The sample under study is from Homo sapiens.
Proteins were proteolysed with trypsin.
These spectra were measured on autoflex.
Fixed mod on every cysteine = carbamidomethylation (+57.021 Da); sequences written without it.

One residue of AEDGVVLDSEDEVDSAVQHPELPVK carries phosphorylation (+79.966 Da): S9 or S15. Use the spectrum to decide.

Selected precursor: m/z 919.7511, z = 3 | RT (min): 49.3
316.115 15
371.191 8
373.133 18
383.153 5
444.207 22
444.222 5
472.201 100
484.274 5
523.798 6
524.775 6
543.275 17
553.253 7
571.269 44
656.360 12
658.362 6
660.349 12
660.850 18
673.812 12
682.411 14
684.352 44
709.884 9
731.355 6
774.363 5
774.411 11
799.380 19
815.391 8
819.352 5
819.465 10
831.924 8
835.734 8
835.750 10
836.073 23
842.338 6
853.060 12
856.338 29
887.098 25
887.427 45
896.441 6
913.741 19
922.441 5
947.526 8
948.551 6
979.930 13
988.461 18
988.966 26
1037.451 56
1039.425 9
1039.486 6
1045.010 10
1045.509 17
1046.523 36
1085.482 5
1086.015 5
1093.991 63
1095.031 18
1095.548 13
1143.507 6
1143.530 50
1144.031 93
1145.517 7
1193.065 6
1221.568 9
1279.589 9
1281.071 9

A fit to y12 2+ at 660.349, y13 2+ at 709.884 and y14 2+ at 774.411 is obtained with S9 and not with S15. AEDGVVLDS(ph)EDEVDSAVQHPELPVK, modified at S9.

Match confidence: very strong, 98%
Identified fragments: 316.12 [b3], 371.19 [int(DGVV)], 373.13 [b4], 444.21 [a5], 472.20 [b5], 523.80 [y9 2+], 543.28 [a6], 553.25 [b6-H2O], 571.27 [b6], 656.36 [a7], 660.35 [y12 2+], 660.85 [y12 2+ 13C], 682.41 [y6], 684.35 [b7], 709.88 [y13 2+], 774.41 [y14 2+], 799.38 [b8], 819.47 [y7], 831.92 [y15 2+], 853.06 [y23 3+], 887.10 [precursor-H3PO4 3+], 887.43 [y16-H2O 2+], 896.44 [y16 2+], 913.74 [precursor-H2O 3+], 947.53 [y8], 979.93 [y17 2+], 988.46 [y18-H3PO4 2+], 988.97 [y18-H3PO4 2+ 13C], 1037.45 [y18 2+], 1045.01 [y19-H3PO4 2+], 1045.51 [y19-H3PO4 2+ 13C], 1085.48 [y19-NH3 2+], 1093.99 [y19 2+], 1143.53 [y20 2+], 1144.03 [y20 2+ 13C], 1193.07 [y21 2+], 1221.57 [y22 2+]